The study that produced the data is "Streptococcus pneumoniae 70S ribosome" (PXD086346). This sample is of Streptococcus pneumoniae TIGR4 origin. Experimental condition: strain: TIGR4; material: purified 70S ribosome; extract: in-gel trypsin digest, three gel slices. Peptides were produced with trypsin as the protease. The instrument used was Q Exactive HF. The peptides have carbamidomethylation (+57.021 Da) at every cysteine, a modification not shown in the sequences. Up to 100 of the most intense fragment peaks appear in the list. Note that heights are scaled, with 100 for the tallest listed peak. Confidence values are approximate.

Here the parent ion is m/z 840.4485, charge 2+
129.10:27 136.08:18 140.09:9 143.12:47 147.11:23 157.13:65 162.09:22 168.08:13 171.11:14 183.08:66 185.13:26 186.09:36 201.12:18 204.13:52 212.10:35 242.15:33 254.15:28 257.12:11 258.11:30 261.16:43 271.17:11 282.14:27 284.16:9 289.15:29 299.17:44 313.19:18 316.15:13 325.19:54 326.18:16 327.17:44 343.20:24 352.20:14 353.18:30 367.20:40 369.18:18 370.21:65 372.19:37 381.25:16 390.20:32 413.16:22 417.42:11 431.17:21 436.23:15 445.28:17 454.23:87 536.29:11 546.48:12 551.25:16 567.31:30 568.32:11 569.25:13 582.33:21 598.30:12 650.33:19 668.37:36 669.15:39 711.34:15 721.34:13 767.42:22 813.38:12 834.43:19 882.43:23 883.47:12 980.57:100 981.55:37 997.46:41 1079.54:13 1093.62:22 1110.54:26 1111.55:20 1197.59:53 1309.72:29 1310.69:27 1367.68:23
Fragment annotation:
| m/z | ion |
|---|---|
| 147.11 | y1 |
| 204.13 | y2 |
| 367.20 | y3 |
| 454.23 | y4 |
| 567.31 | y5 |
| 668.37 | y6 |
| 767.42 | y7 |
| 1197.59 | y11 |
| 1310.69 | y12 |
| 1367.68 | y13 |
| 185.13 | b2 |
| 313.19 | b3 |
| 370.21 | b4 |
| 129.10 | y1-H2O |
| 436.23 | y4-H2O |
| 352.20 | b4-H2O |
| 353.18 | b4-NH3 |
| 157.13 | a2 |
| 299.17 | LQG internal |
| 316.15 | SLD internal |
| 136.08 | imm(Y) |
Best hit: ALQGISLDDVTLSYGK (prob. 99%)
Modified residues: none
Chemical formula: C74H122N18O26
Calculated monoisotopic mass: 1678.8778 Da
Intensity explained: 35%
Backbone bonds with an ion: 11 of 15
Protein: Pyridine nucleotide-disulphide oxidoreductase (SP_0741, A0A0H2UPF6)
Protein's organism: Streptococcus pneumoniae
Observed mass: 1678.882 Da